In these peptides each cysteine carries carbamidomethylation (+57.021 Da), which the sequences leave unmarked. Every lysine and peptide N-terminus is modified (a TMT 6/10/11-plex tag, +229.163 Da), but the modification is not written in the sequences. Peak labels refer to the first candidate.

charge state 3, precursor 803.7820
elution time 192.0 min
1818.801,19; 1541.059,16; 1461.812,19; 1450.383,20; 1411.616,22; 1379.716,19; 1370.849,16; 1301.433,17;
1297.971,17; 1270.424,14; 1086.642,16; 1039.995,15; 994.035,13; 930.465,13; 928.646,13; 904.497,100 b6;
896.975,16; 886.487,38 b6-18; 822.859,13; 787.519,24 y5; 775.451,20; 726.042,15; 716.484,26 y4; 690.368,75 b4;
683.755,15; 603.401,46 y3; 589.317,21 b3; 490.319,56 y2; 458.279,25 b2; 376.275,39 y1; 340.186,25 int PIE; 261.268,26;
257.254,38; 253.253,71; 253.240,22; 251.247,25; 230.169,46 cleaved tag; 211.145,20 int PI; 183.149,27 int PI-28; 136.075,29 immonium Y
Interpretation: IDMTITPIEESYALLNK, firm
Intensity explained: 54%
Cleavages seen: 9 of 16
From protein: Dynein heavy chain, axonemal (MGAL_10B085544, A0A8B6FT09)
Position in protein: 1277-1293
Residues the ladder does not order: I1-D2, I5-T6, P7-Y12

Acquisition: The sample comes from Mytilus galloprovincialis. Experimental condition: material: oocytes; multiplexed conditions: seawater control, DMSO 1.5 M, ethylene glycol 1.5 M, each cryoprotectant with flash freezing or monitored slow freezing; fraction: 5. Peptides were generated by digestion with trypsin. The spectra were recorded on LTQ Orbitrap Elite.